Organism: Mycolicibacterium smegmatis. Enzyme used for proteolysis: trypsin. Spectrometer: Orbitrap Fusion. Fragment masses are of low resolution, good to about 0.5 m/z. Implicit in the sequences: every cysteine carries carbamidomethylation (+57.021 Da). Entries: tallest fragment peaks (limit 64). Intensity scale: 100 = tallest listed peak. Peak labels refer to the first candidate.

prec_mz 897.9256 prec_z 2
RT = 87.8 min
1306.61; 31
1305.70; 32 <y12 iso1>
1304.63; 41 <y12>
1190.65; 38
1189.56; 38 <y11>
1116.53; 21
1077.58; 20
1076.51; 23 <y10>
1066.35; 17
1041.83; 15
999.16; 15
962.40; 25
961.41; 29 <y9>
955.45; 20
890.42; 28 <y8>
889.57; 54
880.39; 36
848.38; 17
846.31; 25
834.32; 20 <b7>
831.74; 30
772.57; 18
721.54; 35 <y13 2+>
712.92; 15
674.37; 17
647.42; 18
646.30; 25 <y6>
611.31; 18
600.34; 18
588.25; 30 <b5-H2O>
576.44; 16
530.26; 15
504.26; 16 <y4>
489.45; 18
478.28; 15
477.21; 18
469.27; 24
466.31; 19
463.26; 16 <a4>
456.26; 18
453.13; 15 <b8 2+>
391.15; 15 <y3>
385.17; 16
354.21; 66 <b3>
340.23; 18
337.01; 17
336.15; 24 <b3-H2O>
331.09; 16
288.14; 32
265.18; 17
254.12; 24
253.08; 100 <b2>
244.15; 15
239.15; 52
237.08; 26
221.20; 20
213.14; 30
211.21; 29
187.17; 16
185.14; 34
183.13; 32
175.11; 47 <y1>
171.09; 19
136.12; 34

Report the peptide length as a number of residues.
It contains 16 residues.

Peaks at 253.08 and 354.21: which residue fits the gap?
The residue matching the gap of 101.13 is threonine (T), residue mass 101.05.

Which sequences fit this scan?
* DHTHDLDAMLAAITDR	secure